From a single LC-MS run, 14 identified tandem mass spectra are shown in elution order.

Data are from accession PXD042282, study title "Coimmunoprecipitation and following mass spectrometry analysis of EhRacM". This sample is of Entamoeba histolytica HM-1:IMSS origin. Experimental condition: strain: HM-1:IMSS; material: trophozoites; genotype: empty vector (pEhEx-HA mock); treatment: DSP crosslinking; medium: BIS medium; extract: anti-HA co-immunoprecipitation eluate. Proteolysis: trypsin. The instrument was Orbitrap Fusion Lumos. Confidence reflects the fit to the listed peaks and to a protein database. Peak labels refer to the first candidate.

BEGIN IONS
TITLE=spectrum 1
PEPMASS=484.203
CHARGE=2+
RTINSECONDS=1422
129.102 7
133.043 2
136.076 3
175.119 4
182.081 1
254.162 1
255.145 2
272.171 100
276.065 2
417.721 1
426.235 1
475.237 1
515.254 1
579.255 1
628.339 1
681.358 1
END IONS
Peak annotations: 175.119 = y(1) +R; 579.255 = y(4) +EQM(ox); 276.065 = b(2) +C(cam)D; 515.254 = y(4)-CH4SO; 628.339 = y(5)-CH4SO; 133.043 = a(1)
Peptide call: C(cam)DLEQM(ox)R (probable)
PTMs: carbamidomethylation on C1 and oxidation on M6
Chemical formula: C36H62N12O15S2
Cleavages seen: 3 of 6
Taxon: Entamoeba histolytica
Order not shown by the fragments: C1-D2, E4-M6

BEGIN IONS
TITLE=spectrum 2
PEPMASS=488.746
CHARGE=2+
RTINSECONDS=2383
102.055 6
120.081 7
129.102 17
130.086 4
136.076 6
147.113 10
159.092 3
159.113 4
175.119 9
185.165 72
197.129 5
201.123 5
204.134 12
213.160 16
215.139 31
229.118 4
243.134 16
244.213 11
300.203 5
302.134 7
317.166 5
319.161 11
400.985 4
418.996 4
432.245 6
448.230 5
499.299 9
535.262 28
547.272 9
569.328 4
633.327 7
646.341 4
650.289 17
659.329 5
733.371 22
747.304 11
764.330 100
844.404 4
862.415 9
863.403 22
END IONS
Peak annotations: 175.119 = y(1) +R; 448.230 = y(3) +SW; 535.262 = y(4) +S; 650.289 = y(5) +D; 764.330 = y(6) +N; 863.403 = y(7) +V; 213.160 = b(2) +LV; 747.304 = y(6)-NH3; 185.165 = a(2); 159.092 = immonium W
Peptide call: LVNDSSWR (secure)
PTMs: none
Chemical formula: C42H65N13O14
Cleavages seen: 6 of 7
Taxon: Entamoeba histolytica
Order not shown by the fragments: S6-W7

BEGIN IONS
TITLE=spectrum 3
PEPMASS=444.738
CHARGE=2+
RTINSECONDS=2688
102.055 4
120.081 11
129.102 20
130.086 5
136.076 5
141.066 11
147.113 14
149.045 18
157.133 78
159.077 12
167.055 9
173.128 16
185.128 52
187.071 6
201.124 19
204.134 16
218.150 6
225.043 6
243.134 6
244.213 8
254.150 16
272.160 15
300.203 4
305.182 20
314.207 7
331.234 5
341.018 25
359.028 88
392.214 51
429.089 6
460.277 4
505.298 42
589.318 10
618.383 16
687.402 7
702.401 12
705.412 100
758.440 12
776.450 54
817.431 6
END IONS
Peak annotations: 147.113 = y(1) +K; 218.150 = y(2) +A; 331.234 = y(3) +L; 460.277 = y(4) +E; 589.318 = y(5) +E; 702.401 = y(6) +L; 817.431 = y(7) +D; 187.071 = b(2) +AD; 129.102 = y(1)-H2O; 130.086 = y(1)-NH3; 201.124 = y(2)-NH3; 314.207 = y(3)-NH3; 159.077 = a(2); 272.160 = a(3); 102.055 = immonium E
Peptide call: ADLEELAK (probable)
PTMs: none
Chemical formula: C38H65N9O15
Cleavages seen: 7 of 7
Order not shown by the fragments: none
Apparently also in the isolation window: LASLISTGK [z=2] - 185.128 = b(2); 204.134 = y(2); 305.182 = y(3); 392.214 = y(4); 505.298 = y(5); 618.383 = y(6); 705.412 = y(7); 776.450 = y(8)

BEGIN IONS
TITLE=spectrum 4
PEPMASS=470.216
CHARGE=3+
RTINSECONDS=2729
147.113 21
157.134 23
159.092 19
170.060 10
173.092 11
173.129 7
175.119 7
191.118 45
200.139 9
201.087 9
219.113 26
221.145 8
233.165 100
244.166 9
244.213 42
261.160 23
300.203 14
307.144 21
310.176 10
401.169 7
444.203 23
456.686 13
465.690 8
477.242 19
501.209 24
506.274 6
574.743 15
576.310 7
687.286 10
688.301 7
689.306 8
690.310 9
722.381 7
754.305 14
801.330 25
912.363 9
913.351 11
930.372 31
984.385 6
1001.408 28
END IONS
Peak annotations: 147.113 = y(1) +K; 307.144 = y(2) +C(cam); 444.203 = y(3) +H; 687.286 = y(5) +NE; 801.330 = y(6) +N; 401.169 = y(6)++; 930.372 = y(7) +E; 465.690 = y(7)++; 1001.408 = y(8) +A; 501.209 = y(8)++; 574.743 = y(9)++ +F; 261.160 = b(2) +FL; 912.363 = y(7)-H2O; 913.351 = y(7)-NH3; 456.686 = y(7)-H2O++; 984.385 = y(8)-NH3; 233.165 = a(2); 173.092 = AE-CO internal; 191.118 = FA-CO internal; 201.087 = AE internal; 219.113 = FA internal
Peptide call: FLFAENNEHC(cam)K (secure)
PTMs: carbamidomethylation on C10
Chemical formula: C62H89N17O19S
Cleavages seen: 8 of 10
Taxon: Entamoeba histolytica
Order not shown by the fragments: F1-L2, N7-E8

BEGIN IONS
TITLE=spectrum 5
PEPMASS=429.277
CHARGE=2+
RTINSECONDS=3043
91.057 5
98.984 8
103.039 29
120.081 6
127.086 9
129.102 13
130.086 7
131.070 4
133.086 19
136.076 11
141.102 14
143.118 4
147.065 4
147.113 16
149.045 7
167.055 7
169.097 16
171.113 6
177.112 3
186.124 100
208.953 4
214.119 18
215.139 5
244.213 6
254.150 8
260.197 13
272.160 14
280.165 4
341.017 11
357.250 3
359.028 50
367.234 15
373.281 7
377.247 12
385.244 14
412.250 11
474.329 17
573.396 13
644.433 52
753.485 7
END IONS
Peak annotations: 147.113 = y(1) +K; 260.197 = y(2) +I; 373.281 = y(3) +L; 474.329 = y(4) +T; 573.396 = y(5) +V; 644.433 = y(6) +A; 214.119 = b(2) +NV; 129.102 = y(1)-H2O; 130.086 = y(1)-NH3; 186.124 = a(2); 143.118 = VA-CO internal; 171.113 = VA internal; 215.139 = TL internal; 254.150 = AVT-H2O internal; 272.160 = AVT internal; 385.244 = AVTL internal
Peptide call: NVAVTLIK (secure)
PTMs: none
Chemical formula: C39H72N10O11
Cleavages seen: 6 of 7
Taxon: Entamoeba histolytica
Order not shown by the fragments: N1-V2

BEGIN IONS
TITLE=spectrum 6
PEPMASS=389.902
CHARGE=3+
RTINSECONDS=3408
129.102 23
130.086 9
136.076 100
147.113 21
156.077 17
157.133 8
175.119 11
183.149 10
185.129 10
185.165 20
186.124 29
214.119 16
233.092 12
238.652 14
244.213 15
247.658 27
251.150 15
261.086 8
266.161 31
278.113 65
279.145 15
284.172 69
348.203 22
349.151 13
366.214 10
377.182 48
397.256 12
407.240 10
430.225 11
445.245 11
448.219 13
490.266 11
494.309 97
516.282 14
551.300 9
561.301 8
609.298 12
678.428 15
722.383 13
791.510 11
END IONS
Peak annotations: 147.113 = y(1) +K; 284.172 = y(2) +H; 397.256 = y(3) +I; 494.309 = y(4) +P; 247.658 = y(4)++; 678.428 = y(6) +AI; 791.510 = y(7) +I; 278.113 = b(2) +YN; 377.182 = b(3) +V; 490.266 = b(4) +I; 561.301 = b(5) +A; 129.102 = y(1)-H2O; 130.086 = y(1)-NH3; 266.161 = y(2)-H2O; 261.086 = b(2)-NH3; 157.133 = IA-CO internal; 185.129 = IA internal; 186.124 = NV-CO internal; 214.119 = NV internal; 251.150 = IH internal; 348.203 = PIH internal; 136.076 = immonium Y
Peptide call: YNVIAIPIHK (secure)
PTMs: none
Chemical formula: C56H90N14O13
Cleavages seen: 8 of 9
Order not shown by the fragments: Y1-N2

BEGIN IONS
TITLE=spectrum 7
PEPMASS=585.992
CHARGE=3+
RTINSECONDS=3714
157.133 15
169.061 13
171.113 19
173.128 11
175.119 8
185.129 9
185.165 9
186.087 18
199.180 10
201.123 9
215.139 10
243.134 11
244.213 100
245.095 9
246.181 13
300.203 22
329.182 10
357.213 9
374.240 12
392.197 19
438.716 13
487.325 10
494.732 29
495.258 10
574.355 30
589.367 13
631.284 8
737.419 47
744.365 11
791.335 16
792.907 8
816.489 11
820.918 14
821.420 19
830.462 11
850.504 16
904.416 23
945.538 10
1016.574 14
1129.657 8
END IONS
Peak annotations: 589.367 = y(6); 816.489 = y(8) +NI; 945.538 = y(9) +E; 1016.574 = y(10) +A; 1129.657 = y(11) +L; 186.087 = b(2) +GQ; 169.061 = b(2)-NH3
Peptide call: GQQALELAENISGGIKK (probable)
PTMs: none
Chemical formula: C75H130N22O26
Cleavages seen: 6 of 16
Taxon: Entamoeba histolytica
Order not shown by the fragments: G1-Q2, Q3-E6, N10-I11, S12-K17

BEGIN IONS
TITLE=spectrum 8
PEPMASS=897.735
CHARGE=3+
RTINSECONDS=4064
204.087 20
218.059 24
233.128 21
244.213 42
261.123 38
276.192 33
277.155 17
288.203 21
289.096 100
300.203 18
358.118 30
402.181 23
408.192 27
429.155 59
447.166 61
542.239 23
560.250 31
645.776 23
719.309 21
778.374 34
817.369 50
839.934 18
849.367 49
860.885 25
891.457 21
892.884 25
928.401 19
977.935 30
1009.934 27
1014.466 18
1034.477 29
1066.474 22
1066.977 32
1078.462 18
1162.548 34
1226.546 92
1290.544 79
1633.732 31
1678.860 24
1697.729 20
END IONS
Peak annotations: 288.203 = y(2) +LR; 1078.462 = y(8); 1290.544 = y(10) +PD; 645.776 = y(10)++; 719.309 = y(11)++ +F; 1697.729 = y(13) +PY; 849.367 = y(13)++; 892.884 = y(14)++ +S; 928.401 = y(15)++ +A; 1009.934 = y(16)++ +Y; 1066.474 = y(17)++ +L; 447.166 = b(5); 560.250 = b(6) +I; 1014.466 = y(8)-CH4SO; 1226.546 = y(10)-CH4SO; 1633.732 = y(13)-CH4SO; 817.369 = y(13)-CH4SO++; 860.885 = y(14)-CH4SO++; 977.935 = y(16)-CH4SO++; 1034.477 = y(17)-CH4SO++; 358.118 = b(4)-H2O; 429.155 = b(5)-H2O; 542.239 = b(6)-H2O; 289.096 = AC(cam)G internal; 402.181 = C(cam)GAI internal; 408.192 = PYF internal; 1066.977 = y(17)++ M+1
Peptide call: SAC(cam)GAILYASPYFPDHTEM(ox)M(ox)ELR (probable)
PTMs: carbamidomethylation on C3, oxidation on M19 and oxidation on M20
Chemical formula: C117H175N29O38S3
Cleavages seen: 10 of 22
Taxon: Entamoeba histolytica
Order not shown by the fragments: S1-A5, P11-Y12, P14-D15, H16-E21, L22-R23

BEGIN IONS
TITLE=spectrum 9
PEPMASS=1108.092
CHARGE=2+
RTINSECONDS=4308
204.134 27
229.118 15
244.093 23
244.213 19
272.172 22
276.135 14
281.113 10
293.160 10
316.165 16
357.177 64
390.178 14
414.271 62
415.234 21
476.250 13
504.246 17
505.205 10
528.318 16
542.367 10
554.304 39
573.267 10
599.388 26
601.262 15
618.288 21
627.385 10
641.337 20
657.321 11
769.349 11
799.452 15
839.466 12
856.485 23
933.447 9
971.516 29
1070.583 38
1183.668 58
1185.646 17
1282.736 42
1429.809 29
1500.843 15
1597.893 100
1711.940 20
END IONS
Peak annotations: 204.134 = y(2) +GK; 414.271 = y(4) +PI; 542.367 = y(5) +K; 599.388 = y(6) +G; 856.485 = y(8) +QE; 971.516 = y(9) +D; 1070.583 = y(10) +V; 1183.668 = y(11) +I; 1282.736 = y(12) +V; 1429.809 = y(13) +F; 1500.843 = y(14) +A; 1597.893 = y(15) +P; 799.452 = y(15)++; 1711.940 = y(16) +N; 229.118 = b(2) +LD; 357.177 = b(3) +Q; 504.246 = b(4) +F; 618.288 = b(5) +N; 933.447 = b(8) +PAF; 839.466 = y(8)-NH3; 601.262 = b(5)-NH3; 769.349 = b(7)-NH3; 476.250 = a(4); 244.093 = DQ internal; 276.135 = QF internal; 316.165 = PAF internal; 390.178 = QFN internal; 415.234 = PAFV internal; 505.205 = DQFN internal; 528.318 = PAFVI internal; 627.385 = PAFVIV internal
Peptide call: LDQFNPAFVIVDQEGKPIGK (secure)
PTMs: none
Chemical formula: C102H159N25O30
Cleavages seen: 15 of 19
Taxon: Entamoeba histolytica
Order not shown by the fragments: L1-D2, Q13-E14, P17-I18, G19-K20

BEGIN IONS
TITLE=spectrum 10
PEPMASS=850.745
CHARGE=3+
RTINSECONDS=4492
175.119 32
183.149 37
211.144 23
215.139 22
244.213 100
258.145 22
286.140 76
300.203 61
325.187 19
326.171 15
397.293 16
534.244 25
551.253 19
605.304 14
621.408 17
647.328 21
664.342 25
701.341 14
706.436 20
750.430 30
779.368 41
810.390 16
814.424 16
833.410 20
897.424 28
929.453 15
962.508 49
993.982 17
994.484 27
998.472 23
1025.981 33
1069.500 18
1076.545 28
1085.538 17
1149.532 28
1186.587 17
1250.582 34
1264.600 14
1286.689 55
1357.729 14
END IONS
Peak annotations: 175.119 = y(1) +R; 701.341 = y(5); 814.424 = y(6) +I; 929.453 = y(7) +D; 1149.532 = y(9) +GY; 1250.582 = y(10) +T; 1025.981 = y(17)++; 286.140 = b(3) +DGI; 750.430 = y(6)-CH4SO; 1085.538 = y(9)-CH4SO; 1186.587 = y(10)-CH4SO; 993.982 = y(17)-CH4SO++; 258.145 = a(3); 326.171 = PLD internal; 994.484 = y(17)-CH4SO++ M+1
Peptide call: DGIITPLDTM(ox)NLTGYDIEIM(ox)HR (probable)
PTMs: oxidation on M10 and oxidation on M20
Chemical formula: C109H176N28O38S2
Cleavages seen: 8 of 21
Taxon: Entamoeba histolytica
Order not shown by the fragments: D1-I3, I4-T5, P6-L12, G14-Y15, E18-H21

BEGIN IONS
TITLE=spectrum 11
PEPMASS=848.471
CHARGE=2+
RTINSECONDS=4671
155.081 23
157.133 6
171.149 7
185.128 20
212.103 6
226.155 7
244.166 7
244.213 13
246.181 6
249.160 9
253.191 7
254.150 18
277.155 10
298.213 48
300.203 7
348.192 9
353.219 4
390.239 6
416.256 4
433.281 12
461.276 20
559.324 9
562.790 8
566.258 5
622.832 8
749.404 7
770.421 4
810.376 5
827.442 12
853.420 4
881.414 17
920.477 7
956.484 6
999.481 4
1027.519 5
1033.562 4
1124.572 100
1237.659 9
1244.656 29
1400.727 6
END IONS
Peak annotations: 246.181 = y(2) +VK; 920.477 = y(8); 1033.562 = y(9) +L; 1244.656 = y(11) +PN; 622.832 = y(11)++; 749.404 = y(14)++ +PGV; 353.219 = b(4); 171.149 = a(2)
Peptide call: VVPGVPNLSVMEIDVK (probable)
PTMs: none
Chemical formula: C76H130N18O23S
Cleavages seen: 6 of 15
Taxon: Entamoeba histolytica
Order not shown by the fragments: P3-G4, P6-N7, S9-D14, V15-K16
Apparently also in the isolation window: ALLYIPAEGPNPFAPK [z=2] - 185.128 = b(2); 244.166 = y(2); 298.213 = b(3); 461.276 = b(4); 559.324 = y(5); 770.421 = y(7); 827.442 = y(8); 956.484 = y(9); 1027.519 = y(10); 1124.572 = y(11); 1237.659 = y(12); 1400.727 = y(13)

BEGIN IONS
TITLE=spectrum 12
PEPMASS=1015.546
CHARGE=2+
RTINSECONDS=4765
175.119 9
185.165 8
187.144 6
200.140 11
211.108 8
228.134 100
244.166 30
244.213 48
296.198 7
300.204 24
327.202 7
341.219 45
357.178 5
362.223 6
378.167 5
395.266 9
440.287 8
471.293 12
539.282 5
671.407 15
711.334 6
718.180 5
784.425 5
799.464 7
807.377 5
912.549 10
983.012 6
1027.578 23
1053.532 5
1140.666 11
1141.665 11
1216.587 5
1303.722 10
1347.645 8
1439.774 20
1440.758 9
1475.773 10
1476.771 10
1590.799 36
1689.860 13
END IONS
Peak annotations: 244.166 = y(2) +PK; 471.293 = y(4) +NL; 671.407 = y(6) +TV; 799.464 = y(7) +Q; 912.549 = y(8) +L; 1027.578 = y(9) +D; 1140.666 = y(10) +I; 1303.722 = y(11) +Y; 1475.773 = y(13) +GD; 1590.799 = y(14) +D; 1689.860 = y(15) +V; 228.134 = b(2) +LN; 341.219 = b(3) +L; 440.287 = b(4) +V; 211.108 = b(2)-NH3; 200.140 = a(2); 327.202 = NLV internal; 357.178 = DLQ internal; 1141.665 = y(10) M+1; 1476.771 = y(13) M+1
Peptide call: LNLVDGDYIDLQTVNLPK (secure)
PTMs: none
Chemical formula: C91H148N22O30
Cleavages seen: 12 of 17
Taxon: Entamoeba histolytica
Order not shown by the fragments: L1-N2, G6-D7, T13-V14, N15-L16, P17-K18

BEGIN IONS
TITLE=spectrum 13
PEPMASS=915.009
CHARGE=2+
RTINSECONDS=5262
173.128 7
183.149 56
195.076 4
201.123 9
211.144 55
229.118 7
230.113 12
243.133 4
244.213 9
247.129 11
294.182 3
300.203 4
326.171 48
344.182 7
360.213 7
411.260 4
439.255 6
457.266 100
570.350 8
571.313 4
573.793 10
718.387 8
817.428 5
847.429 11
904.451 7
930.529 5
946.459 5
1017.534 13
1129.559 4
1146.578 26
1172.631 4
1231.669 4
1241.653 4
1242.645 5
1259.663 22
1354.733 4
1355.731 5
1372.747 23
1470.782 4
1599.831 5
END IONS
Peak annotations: 247.129 = y(2) +DI; 360.213 = y(3) +L; 457.266 = y(4) +P; 570.350 = y(5) +I; 201.123 = b(2) +SL; 718.387 = b(7); 847.429 = b(8) +E; 904.451 = b(9) +G; 1017.534 = b(10) +I; 1146.578 = b(11) +E; 573.793 = b(11)++; 1259.663 = b(12) +I; 1372.747 = b(13) +I; 229.118 = y(2)-H2O; 439.255 = y(4)-H2O; 1129.559 = b(11)-NH3; 1241.653 = b(12)-H2O; 1242.645 = b(12)-NH3; 1354.733 = b(13)-H2O; 1355.731 = b(13)-NH3; 173.128 = a(2); 1231.669 = a(12); 183.149 = IP-CO internal; 211.144 = IP internal; 243.133 = IE internal; 326.171 = PLD internal
Peptide call: SLGANKFEGIEIIPLDI (secure)
PTMs: none
Chemical formula: C84H137N19O26
Cleavages seen: 10 of 16
Taxon: Entamoeba histolytica
Order not shown by the fragments: S1-L2, G3-F7, D16-I17

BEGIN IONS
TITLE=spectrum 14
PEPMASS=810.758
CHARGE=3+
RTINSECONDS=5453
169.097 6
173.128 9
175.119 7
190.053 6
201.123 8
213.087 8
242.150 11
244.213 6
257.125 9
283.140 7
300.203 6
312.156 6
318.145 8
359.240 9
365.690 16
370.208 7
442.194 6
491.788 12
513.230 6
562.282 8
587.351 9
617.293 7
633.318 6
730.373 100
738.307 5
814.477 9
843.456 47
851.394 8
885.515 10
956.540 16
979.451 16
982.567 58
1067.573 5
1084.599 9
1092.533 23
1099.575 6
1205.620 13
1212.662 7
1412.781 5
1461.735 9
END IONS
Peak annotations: 175.119 = y(1) +R; 359.240 = y(3) +AL; 587.351 = y(5) +LD; 814.477 = y(7) +NI; 885.515 = y(8) +A; 982.567 = y(9) +P; 491.788 = y(9)++; 1412.781 = y(13); 201.123 = b(2) +SL; 173.128 = a(2); 283.140 = PAN internal; 312.156 = PDV internal; 318.145 = PYG internal
Peptide call: SLTEPDVFEPYGIPANILDALR (probable)
PTMs: none
Chemical formula: C111H172N26O35
Cleavages seen: 8 of 21
Taxon: Entamoeba histolytica
Order not shown by the fragments: S1-L2, T3-E9, P10-I13, N16-I17, L18-D19, A20-L21